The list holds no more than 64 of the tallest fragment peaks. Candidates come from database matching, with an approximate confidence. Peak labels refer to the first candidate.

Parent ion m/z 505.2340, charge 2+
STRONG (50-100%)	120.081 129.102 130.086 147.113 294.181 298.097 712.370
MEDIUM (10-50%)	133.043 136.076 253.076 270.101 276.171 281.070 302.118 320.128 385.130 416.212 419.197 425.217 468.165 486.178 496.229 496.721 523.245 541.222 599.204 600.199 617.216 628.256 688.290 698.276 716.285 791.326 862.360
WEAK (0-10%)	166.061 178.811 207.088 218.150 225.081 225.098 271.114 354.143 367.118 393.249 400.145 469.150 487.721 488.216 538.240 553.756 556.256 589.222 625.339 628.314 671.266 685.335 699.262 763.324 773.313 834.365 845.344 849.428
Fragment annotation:
147.113	y1 +K
294.181	y2 +F
393.249	y3 +V
625.339	y5 +TM
712.370	y6 +S
849.428	y7 +H
425.217	y7²⁺
298.097	b2 +C(cam)H
385.130	b3 +S
486.178	b4 +T
617.216	b5 +M
716.285	b6 +V
129.102	y1-H2O
130.086	y1-NH3
276.171	y2-H2O
416.212	y7-H2O²⁺
367.118	b3-H2O
468.165	b4-H2O
599.204	b5-H2O
698.276	b6-H2O
845.344	b7-H2O
133.043	a1
270.101	a2
589.222	a5
688.290	a6
496.229	precursor-H2O²⁺
496.721	precursor-NH3²⁺
207.088	HS-H2O internal
225.098	HS internal
302.118	STM-H2O internal
320.128	STM internal
419.197	STMV internal
120.081	Imm-F
Match: C(cam)HSTMVFK 99%
Mass error: +1.3 ppm | Bond coverage: 7 of 7 | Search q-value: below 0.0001 | Order not fixed by the main ion series: none

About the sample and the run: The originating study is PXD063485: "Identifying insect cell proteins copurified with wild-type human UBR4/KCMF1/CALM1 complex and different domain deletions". The sample comes from Trichoplusia ni. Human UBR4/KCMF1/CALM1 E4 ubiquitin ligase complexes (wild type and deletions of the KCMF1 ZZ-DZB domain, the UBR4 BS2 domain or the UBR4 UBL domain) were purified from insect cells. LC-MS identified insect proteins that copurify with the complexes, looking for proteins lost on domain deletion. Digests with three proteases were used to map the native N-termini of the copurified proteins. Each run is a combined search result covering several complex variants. Proteins were digested with trypsin. The mass spectrometer used was Orbitrap Exploris 480, with HCD as the fragmentation method.